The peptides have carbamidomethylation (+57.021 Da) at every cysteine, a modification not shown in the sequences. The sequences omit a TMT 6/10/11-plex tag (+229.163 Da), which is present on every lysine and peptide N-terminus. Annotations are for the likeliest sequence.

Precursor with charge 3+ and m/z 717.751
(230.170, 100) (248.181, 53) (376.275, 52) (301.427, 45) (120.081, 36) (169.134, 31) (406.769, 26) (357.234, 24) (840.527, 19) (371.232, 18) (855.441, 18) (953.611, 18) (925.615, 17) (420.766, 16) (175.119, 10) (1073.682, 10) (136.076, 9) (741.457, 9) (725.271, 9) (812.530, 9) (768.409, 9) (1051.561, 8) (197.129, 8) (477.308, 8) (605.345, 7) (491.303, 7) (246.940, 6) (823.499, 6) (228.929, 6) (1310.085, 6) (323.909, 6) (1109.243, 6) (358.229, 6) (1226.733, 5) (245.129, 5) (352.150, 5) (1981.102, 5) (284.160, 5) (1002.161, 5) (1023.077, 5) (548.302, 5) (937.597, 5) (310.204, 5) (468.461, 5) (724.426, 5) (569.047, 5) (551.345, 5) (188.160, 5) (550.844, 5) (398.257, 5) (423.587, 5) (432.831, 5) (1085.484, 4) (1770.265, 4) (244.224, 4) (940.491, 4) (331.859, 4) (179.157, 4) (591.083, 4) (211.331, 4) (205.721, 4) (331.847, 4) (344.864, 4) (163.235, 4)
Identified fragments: 376.28 is y1 +K, 491.30 is y2 +D, 605.35 is y3 +N, 768.41 is y4 +Y, 855.44 is y5 +S, 1051.56 is y7 +PV, 741.46 is b4, 371.23 is b4^2, 840.53 is b5 +V, 420.77 is b5^2, 953.61 is b6 +I, 477.31 is b6^2, 550.84 is b7^2 +F, 724.43 is b4-NH3, 823.50 is b5-NH3, 812.53 is a5, 925.62 is a6, 284.16 is internal-PVS, 120.08 is F immonium, 136.08 is Y immonium, 230.17 is whole tag, 551.35 is b7^2 iso1
Top hit: RLNQVIFPVSYNDK
Estimated confidence: 99%
Mods: only the fixed ones | Elemental formula: C93[13C]8H161N23[15N]2O26 | Theoretical neutral mass: 2150.2254 Da | Explained intensity: 51% | Backbone bonds with an ion: 9 of 13 | Species: Mus musculus

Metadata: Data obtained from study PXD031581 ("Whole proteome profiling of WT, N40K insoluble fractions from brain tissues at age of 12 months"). Source species: Mus musculus. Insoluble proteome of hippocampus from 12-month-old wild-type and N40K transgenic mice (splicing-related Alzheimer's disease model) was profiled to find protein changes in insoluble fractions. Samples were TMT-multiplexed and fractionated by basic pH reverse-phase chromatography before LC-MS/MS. Experimental condition: run type: fraction series; material: hippocampus; time: 12 months of age; extract: RIPA-insoluble fraction (8 M urea, 2% SDS); tmt mix: wild type and N40K transgenic; fraction: 28. The proteins had been digested by trypsin. Acquisition details: instrument Q Exactive HF, fragmentation HCD.